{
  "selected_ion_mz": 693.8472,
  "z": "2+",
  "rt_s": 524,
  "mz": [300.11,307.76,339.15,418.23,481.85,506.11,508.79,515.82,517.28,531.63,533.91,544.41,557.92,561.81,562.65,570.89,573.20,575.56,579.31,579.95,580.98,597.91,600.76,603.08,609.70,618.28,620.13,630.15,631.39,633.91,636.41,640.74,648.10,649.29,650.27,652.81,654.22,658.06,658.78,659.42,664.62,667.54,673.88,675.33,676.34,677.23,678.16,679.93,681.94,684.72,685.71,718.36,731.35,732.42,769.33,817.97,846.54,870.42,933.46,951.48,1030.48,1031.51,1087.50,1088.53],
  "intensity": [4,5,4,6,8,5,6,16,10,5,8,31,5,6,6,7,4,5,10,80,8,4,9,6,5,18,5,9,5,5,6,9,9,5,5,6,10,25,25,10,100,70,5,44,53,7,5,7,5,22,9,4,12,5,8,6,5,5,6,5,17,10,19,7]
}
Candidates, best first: {"DLAGPSDITVQDR": 0.99}
Formula: C57H95N17O23
Precursor mass error: +0.8 ppm
Measured neutral mass: 1385.680 Da
Order not shown by the fragments: Q11-R13
Annotation: 418.23: y3 | 517.28: y4 | 618.28: y5 | 731.35: y6 | 846.54: y7 | 933.46: y8 | 1030.48: y9 | 515.82: y9 2+ | 1087.50: y10 | 544.41: y10 2+ | 579.95: y11 2+ | 636.41: y12 2+ | 300.11: b3 | 769.33: b8 | 870.42: b9 | 339.15: b4-H2O | 951.48: b10-H2O | 684.72: p-H2O 2+ | 732.42: y6 M+1 | 1031.51: y9 M+1 | 1088.53: y10 M+1

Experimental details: This sample is of Mus musculus origin. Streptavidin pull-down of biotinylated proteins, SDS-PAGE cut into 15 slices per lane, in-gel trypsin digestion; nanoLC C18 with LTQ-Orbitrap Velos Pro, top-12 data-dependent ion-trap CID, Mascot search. Recorded for this sample: strain: Neuro2a; material: cells; treatment: biotin; extract: streptavidin pull-down, SDS-PAGE gel slice, in-gel trypsin digest; method: nanoLC C18, LTQ-Orbitrap Velos Pro, data-dependent CID. The proteins underwent trypsin digestion. MS2 resolution: low (0.5 m/z tolerance).